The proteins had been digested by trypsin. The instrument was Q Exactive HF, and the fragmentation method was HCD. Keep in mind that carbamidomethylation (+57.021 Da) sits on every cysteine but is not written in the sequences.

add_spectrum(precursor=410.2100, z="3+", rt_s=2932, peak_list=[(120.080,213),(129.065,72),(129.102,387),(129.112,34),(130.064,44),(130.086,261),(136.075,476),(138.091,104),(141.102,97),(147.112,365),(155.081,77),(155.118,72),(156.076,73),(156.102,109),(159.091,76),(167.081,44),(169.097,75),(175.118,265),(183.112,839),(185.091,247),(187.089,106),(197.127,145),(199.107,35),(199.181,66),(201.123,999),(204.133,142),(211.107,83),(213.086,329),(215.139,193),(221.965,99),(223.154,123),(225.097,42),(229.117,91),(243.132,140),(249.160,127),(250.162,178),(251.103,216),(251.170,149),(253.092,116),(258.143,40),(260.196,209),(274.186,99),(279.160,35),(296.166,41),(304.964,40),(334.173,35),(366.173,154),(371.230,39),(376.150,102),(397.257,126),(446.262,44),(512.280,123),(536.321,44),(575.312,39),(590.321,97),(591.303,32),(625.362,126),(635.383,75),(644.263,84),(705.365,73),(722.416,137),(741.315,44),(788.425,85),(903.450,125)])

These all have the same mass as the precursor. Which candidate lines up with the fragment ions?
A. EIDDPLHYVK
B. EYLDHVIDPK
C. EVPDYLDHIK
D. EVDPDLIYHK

The answer is C, EVPDYLDHIK. Count the b and y ions that match: 2 for A, 1 for B, 8 for C and 3 for D.

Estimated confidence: 99%
Annotated peaks: 147.11 y1 +K, 260.20 y2 +I, 397.26 y3 +H, 512.28 y4 +D, 625.36 y5 +L, 788.43 y6 +Y, 903.45 y7 +D, 334.17 y8^3+ +P, 229.12 b2 +EV, 129.10 y1-H2O, 130.09 y1-NH3, 211.11 b2-H2O, 201.12 a2, 366.17 int. LDH, 376.15 int. PDY, 741.32 int. PDYLDH, 136.08 imm. Y